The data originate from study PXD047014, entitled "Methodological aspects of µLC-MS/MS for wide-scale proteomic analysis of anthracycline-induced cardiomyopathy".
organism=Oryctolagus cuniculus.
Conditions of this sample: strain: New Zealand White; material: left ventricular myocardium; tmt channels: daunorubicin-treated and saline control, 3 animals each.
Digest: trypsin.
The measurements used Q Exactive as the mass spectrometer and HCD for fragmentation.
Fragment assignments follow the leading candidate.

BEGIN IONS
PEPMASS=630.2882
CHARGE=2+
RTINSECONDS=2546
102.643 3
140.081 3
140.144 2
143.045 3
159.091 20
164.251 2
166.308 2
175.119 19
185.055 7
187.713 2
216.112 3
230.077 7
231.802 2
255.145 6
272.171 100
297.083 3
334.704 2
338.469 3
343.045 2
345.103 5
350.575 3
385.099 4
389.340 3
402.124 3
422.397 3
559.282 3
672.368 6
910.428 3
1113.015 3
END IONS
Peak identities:
| m/z | ion |
|---|---|
| 175.119 | y1 +R |
| 272.171 | y2 +P |
| 559.282 | y5 +TAD |
| 672.368 | y6 +L |
| 230.077 | b2 +DN |
| 345.103 | b3 +D |
| 402.124 | b4 +G |
| 255.145 | y2-17 |
| 385.099 | b4-17 |
| 159.091 | imm(W) |
Peptide call: DNDGWLTADPR
Certainty: 0.99
Lower-ranked matches: none
Modified residues: none; Mass error: +3.2 ppm; Matched intensity: 76%; Bond coverage: 7 of 10; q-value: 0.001